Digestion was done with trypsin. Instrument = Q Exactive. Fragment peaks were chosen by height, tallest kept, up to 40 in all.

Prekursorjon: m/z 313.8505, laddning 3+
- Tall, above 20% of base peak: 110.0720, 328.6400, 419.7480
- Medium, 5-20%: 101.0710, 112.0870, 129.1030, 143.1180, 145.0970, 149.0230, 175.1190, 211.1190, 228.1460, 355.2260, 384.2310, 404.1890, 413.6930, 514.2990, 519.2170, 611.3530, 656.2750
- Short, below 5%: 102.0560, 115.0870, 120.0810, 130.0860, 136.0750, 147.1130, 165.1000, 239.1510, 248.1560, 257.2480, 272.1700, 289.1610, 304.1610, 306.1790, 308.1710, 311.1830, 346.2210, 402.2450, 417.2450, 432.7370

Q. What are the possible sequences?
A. TARPPLRE (prob. 99%)

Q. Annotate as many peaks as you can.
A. {"102.0560": "imm(E)", "112.0870": "imm(R-NH3)", "145.0970": "a2+", "165.1000": "b3++", "228.1460": "int AR", "304.1610": "y2+", "306.1790": "y5++", "308.1710": "parent-NH3+++", "311.1830": "b3-H2O+", "384.2310": "y6++", "417.2450": "y3+", "419.7480": "y7++", "514.2990": "y4+", "611.3530": "y5+"}

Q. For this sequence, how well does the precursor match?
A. We calculate m/z 313.8505, so the error is -0.1 ppm.

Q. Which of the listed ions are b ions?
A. b3.